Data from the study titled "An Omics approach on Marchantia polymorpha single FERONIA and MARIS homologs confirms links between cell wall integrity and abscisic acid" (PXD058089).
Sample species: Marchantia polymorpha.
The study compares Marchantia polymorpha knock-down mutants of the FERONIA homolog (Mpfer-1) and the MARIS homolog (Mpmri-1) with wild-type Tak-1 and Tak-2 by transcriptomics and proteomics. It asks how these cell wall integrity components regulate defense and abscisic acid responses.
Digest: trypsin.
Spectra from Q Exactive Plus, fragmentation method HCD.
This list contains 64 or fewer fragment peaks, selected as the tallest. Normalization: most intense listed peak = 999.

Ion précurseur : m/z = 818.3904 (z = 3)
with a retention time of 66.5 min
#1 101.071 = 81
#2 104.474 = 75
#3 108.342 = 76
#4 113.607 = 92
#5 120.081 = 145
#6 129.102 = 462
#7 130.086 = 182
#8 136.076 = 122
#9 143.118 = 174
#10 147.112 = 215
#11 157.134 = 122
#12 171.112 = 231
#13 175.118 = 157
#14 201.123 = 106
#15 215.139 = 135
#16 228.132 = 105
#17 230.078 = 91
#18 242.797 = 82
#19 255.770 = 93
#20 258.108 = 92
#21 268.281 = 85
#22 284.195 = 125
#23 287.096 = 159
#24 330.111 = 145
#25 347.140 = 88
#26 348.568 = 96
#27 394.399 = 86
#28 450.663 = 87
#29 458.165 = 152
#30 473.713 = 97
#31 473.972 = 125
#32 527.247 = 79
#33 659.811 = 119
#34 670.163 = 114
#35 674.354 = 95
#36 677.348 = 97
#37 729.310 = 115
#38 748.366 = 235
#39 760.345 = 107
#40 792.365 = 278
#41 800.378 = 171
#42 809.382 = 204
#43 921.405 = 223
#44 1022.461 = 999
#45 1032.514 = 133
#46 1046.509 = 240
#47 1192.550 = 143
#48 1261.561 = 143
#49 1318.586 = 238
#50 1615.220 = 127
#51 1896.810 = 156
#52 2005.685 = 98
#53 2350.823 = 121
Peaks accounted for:
| m/z | ion |
|---|---|
| 147.112 | y1 +K |
| 677.348 | y6 |
| 792.365 | y7 +D |
| 921.405 | y8 +E |
| 1022.461 | y9 +T |
| 1192.550 | y11 +GI |
| 748.366 | b6 |
| 1032.514 | b10 |
| 1261.561 | b12 +ND |
| 1318.586 | b13 +G |
| 659.811 | b13 2+ |
| 129.102 | y1-H2O |
| 130.086 | y1-NH3 |
| 228.132 | internal-LGG |
| 287.096 | internal-NDG |
Best hit: KVMEM(ox)LGGGLNDGITEDNTESVK
Certainty: 45%
Other contenders: KVM(ox)EMLGGGLNDGITEDNTESVK (prob. 45%)
The fragments leave the site open.
Protein match: VHS domain-containing protein (AXG93_3005s1230, A0A176WLE0)
Protein's organism: Marchantia polymorpha
Neutral mass: 2452.149 Da